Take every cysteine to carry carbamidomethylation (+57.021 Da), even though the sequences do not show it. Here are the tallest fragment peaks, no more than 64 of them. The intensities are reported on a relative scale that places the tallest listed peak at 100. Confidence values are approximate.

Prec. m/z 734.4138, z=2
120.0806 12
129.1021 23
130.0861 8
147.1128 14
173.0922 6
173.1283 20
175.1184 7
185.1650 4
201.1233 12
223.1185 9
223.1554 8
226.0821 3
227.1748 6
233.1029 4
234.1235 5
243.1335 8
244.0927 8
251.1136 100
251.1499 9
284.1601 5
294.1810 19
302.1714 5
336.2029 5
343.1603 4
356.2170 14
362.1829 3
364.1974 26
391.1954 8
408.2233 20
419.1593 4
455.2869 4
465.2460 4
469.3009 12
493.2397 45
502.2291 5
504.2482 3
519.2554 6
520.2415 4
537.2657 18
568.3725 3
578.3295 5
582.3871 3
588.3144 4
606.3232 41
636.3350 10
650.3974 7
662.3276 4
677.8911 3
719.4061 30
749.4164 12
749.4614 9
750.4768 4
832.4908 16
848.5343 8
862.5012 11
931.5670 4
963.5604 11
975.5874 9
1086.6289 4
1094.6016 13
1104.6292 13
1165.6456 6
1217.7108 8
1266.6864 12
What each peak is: b2 = 251.1136, b4 = 493.2397, b5 = 606.3232, b6 = 719.4061, b3 = 364.1974, y1-18 = 129.1021, y3 = 408.2233, y2 = 294.1810, y4 = 537.2657, b7 = 832.4908, y1 = 147.1128, int. LEL = 356.2170, y9 = 1104.6292, y6 = 749.4164, imm F = 120.0806, int. LELL = 469.3009, y7 = 862.5012, y5 = 636.3350, a2 = 223.1185, int. HL = 251.1499, y8 = 975.5874, int. EN = 244.0927, int. LE = 243.1335, y1-17 = 130.0861, y10 = 1217.7108, int. HL-28 = 223.1554, y3-17 = 391.1954, y4-18 = 519.2554, int. LL = 227.1748, a3 = 336.2029, a5 = 578.3295, b8 = 931.5670, b2-18 = 233.1029, y4-17 = 520.2415, b5-18 = 588.3144, a4 = 465.2460, int. VEN = 343.1603, int. LLVE = 455.2869, y11^2 = 677.8911, int. EN-18 = 226.0821
Sequences that fit: {"[Acetyl]-AHLELLLVENFK": "99%"}
Elemental formula: C69H110N16O19
Theoretical neutral mass: 1466.8133 Da
Mass error: -0.2 ppm
Cleavages seen: 11 of 11
Protein's organism: Homo sapiens
Measured neutral mass: 1466.813 Da
Residues whose order the peaks leave open: none

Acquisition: Taxon: Homo sapiens. Sample details: clinical group: histologically normal; time: fetal; material: ovary; extract: basic reversed-phase peptide fractionation; method: basic reversed-phase fractionation, LTQ Orbitrap Elite; fraction: 02. Proteins were subjected to digestion with trypsin. Acquired with HCD fragmentation.